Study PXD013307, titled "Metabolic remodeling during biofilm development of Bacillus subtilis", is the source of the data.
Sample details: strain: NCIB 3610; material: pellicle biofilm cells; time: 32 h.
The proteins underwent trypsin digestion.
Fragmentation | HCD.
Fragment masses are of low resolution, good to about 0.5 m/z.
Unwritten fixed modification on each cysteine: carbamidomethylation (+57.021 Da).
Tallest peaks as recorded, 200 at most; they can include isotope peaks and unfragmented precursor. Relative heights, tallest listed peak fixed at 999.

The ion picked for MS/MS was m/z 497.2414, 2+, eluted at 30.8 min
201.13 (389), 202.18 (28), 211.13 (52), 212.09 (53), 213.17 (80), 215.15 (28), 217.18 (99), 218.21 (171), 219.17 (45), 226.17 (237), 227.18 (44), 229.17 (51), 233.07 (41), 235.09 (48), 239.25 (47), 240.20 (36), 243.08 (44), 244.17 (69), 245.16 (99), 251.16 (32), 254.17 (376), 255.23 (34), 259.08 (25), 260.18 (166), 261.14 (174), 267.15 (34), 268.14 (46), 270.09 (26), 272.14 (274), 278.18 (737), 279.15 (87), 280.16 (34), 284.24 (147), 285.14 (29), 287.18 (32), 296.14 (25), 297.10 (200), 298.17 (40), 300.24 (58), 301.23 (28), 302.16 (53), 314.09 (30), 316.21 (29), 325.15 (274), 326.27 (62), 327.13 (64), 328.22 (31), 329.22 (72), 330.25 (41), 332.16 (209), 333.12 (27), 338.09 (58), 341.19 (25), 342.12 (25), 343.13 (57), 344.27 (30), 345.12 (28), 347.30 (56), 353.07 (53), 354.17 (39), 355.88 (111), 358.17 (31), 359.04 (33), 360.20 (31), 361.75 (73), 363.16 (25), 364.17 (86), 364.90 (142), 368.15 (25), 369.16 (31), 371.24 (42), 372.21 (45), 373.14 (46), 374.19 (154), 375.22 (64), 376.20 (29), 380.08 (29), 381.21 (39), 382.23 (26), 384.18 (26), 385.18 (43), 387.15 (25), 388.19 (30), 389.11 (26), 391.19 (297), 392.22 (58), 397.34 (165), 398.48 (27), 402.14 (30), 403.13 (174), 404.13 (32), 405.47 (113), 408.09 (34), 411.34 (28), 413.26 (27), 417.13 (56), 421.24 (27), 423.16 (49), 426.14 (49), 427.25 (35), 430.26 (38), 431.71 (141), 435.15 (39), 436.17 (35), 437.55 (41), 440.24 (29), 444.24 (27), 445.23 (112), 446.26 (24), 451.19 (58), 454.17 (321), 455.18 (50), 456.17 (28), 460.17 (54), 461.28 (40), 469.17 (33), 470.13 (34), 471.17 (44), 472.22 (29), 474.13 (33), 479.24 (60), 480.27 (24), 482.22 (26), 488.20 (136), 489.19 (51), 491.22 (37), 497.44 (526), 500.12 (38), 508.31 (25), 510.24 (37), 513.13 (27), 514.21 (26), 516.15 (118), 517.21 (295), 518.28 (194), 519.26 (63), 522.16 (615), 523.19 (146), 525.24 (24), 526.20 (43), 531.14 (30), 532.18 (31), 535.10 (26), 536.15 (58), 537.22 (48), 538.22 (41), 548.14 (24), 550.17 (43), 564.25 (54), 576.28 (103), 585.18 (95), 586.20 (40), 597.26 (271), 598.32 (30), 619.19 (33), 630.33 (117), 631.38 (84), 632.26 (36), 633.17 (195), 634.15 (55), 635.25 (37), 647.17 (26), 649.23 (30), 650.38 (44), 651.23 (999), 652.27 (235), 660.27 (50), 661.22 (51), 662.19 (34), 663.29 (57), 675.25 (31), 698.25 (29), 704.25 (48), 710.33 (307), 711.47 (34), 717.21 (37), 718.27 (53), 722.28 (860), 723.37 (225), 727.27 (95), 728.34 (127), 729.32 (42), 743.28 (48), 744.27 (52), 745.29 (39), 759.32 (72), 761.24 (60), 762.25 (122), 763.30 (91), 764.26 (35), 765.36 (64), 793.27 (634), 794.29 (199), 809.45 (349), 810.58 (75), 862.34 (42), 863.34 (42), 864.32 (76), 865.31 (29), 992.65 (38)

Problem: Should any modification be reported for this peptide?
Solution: No modifications to list.

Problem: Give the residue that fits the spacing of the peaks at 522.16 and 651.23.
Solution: The difference is 129.07, which corresponds to glutamate (E), residue mass 129.04.

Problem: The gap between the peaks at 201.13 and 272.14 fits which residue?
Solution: Observed 71.01, residue mass 71.04, matched to alanine (A).

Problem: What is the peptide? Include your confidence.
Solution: EAAAEMIMK, near certain, 99%

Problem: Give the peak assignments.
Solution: 651.23 y5; 722.28 y6; 278.18 y2; 793.27 y7; 522.16 y4; 201.13 b2; 254.17 b3-H2O; 454.17 b5-H2O; 391.19 y3; 272.14 b3; 325.15 b4-H2O; 652.27 y5 M+1; 723.37 y6 M+1; 794.29 y7 M+1; 261.14 y2-NH3; 260.18 y2-H2O; 397.34 y7++; 374.19 y3-NH3; 523.19 y4 M+1; 488.20 p-H2O++; 585.18 b6-H2O; 392.22 y3 M+1; 343.13 b4; 455.18 b5-H2O M+1; 586.20 b6-H2O M+1

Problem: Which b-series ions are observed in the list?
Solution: b2, b3 and b4.

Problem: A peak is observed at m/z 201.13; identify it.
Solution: That peak, m/z 201.13, is b2: the first 2 residues (EA), charge 1+.